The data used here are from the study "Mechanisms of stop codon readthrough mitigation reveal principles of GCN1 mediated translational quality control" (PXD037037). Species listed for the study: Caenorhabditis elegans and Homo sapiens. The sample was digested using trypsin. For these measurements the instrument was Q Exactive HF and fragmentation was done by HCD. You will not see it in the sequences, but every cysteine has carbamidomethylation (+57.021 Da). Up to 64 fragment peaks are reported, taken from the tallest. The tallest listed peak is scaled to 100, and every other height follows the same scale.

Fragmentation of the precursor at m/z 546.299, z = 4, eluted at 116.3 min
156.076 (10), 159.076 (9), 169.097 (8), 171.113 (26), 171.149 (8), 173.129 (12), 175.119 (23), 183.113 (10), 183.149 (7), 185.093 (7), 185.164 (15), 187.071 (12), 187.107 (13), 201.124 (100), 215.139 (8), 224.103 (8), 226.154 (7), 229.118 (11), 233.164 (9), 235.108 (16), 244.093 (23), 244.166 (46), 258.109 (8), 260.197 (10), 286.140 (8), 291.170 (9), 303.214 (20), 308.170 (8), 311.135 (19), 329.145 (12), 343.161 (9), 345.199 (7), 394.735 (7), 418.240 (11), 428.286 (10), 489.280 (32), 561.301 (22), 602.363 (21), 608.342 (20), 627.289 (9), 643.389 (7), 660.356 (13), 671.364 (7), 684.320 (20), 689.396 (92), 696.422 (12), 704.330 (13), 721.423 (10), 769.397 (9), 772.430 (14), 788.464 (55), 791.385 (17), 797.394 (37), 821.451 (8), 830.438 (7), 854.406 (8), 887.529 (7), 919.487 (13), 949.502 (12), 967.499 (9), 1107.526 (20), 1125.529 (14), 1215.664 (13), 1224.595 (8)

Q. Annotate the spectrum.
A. 303.214 (y2), 418.240 (y3), 489.280 (y4), 602.363 (y5), 689.396 (y6), 345.199 (y6++), 788.464 (y7), 394.735 (y7++), 887.529 (y8), 1215.664 (y12), 608.342 (y12++), 671.364 (y19+++), 171.113 (b2), 286.140 (b3), 797.394 (b7), 854.406 (b8), 967.499 (b9), 949.502 (b9-H2O), 769.397 (a7), 308.170 (int(HGI)), 329.145 (int(PSGS)), 343.161 (int(VDQ))

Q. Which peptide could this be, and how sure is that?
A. AVDQVFHGIPSGSVVSLADRK
Conf.: 99%